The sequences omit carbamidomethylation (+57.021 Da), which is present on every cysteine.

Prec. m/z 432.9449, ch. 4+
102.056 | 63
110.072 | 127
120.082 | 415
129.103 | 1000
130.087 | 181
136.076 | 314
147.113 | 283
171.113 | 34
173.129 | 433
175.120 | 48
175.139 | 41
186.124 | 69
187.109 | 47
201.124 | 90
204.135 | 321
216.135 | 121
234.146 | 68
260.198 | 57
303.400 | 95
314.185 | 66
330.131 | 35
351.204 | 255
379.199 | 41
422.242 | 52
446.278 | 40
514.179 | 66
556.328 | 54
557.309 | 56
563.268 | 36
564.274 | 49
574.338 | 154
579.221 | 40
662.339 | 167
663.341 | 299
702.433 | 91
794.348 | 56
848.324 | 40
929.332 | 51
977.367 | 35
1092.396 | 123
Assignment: SKYYDHPDGEDAFGK, probability 0.99
Modified residues: none; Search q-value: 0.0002; Species: Drosophila melanogaster; Neutral mass: 1727.750 Da; Stretches of unproven order: S1-K2, Y4-H6, P7-D11
Ions assigned: imm(E) (102.056); imm(H) (110.072); imm(F) (120.082); y1-H2O (129.103); y1-NH3 (130.087); imm(Y) (136.076); y1 (147.113); y2-H2O (186.124); y2-NH3 (187.109); y2 (204.135); b2 (216.135); y3 (351.204); b3 (379.199); y4 (422.242); int. PDGED (514.179); int. YYDH (579.221); b6 (794.348)

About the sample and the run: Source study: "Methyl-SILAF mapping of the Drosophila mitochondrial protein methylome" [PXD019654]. The sample material stems from Drosophila melanogaster. enzyme=trypsin. Fragmented using HCD.